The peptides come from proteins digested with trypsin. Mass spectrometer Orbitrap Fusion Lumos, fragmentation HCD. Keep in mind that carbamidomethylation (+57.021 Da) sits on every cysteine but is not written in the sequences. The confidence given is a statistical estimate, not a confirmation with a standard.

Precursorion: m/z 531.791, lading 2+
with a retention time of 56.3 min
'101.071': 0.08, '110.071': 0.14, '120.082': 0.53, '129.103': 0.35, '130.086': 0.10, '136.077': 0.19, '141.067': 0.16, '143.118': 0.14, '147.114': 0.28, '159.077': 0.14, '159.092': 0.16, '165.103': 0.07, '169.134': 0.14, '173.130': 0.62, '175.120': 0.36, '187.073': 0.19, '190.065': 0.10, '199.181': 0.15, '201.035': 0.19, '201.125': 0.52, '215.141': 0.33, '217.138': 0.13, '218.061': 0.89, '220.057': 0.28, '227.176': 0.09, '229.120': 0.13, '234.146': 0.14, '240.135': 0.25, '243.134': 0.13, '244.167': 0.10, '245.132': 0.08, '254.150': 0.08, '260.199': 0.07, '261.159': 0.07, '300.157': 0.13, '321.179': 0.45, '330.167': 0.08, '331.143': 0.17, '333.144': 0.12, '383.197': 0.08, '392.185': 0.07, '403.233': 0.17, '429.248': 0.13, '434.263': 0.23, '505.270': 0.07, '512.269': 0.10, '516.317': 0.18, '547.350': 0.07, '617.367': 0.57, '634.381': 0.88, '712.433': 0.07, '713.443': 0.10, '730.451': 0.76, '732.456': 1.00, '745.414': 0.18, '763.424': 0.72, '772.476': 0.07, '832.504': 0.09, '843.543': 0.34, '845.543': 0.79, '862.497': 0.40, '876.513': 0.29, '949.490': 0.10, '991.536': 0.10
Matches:
- ADLESLISSK, secure
Formula: C45H79N11O18
Theoretical neutral mass: 1061.5605 Da
Explained intensity: 27%
Cleavages seen: 9 of 9
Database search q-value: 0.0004
Precursor neutral mass: 1061.567 Da
Residues the ladder does not order: none
Peak identities: 634.381 = y6; 763.424 = y7; 321.179 = y3; 129.103 = y1-H2O; 876.513 = y8; 147.114 = y1; 434.263 = y4; 187.073 = b2; 745.414 = y7-H2O; 234.146 = y2; 159.077 = a2; 300.157 = b3; 991.536 = y9; 130.086 = y1-NH3; 330.167 = LES internal; 547.350 = y5